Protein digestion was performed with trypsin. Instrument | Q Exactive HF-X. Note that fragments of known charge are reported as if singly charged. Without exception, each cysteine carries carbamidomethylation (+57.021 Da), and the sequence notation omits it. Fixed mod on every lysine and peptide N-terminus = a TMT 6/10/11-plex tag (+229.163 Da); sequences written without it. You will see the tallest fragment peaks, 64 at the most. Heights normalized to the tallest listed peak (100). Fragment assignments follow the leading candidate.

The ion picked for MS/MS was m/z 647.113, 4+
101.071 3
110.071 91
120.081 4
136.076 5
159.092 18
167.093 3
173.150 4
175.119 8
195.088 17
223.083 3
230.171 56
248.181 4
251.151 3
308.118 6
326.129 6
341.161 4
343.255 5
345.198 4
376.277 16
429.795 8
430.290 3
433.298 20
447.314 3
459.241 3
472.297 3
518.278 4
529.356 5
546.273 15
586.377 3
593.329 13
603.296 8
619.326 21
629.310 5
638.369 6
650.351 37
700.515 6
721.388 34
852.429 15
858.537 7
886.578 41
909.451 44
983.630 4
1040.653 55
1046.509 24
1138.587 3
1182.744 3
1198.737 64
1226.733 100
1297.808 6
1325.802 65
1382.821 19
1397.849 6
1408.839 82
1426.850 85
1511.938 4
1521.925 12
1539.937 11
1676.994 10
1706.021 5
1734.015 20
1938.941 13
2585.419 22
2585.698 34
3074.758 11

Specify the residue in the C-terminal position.
That is lysine (K).

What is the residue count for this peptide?
Peptide length = 18 residues.

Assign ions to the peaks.
376.277 -> y1; 433.298 -> y2; 593.329 -> y3; 650.351 -> y4; 721.388 -> y5; 852.429 -> y6; 909.451 -> y7; 1046.509 -> y8; 629.310 -> y16+++; 343.255 -> b1; 700.515 -> b2; 886.578 -> b4; 983.630 -> b5; 1040.653 -> b6; 1226.733 -> b7; 1325.802 -> b8; 1426.850 -> b9; 1539.937 -> b10; 1676.994 -> b11; 1734.015 -> b12; 1408.839 -> b9-H2O; 1521.925 -> b10-H2O; 1198.737 -> a7; 1297.808 -> a8; 1511.938 -> a10; 1706.021 -> a12; 167.093 -> internal-HG-CO; 195.088 -> internal-HG; 251.151 -> internal-IH; 326.129 -> internal-HGM; 341.161 -> internal-PGW; 110.071 -> imm. H; 159.092 -> imm. W; 230.171 -> cleaved tag

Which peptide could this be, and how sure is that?
#1 LKGEPGWVTIHGMAGCGK (confidence 0.99)

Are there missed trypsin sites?
Missed after K2; count 1.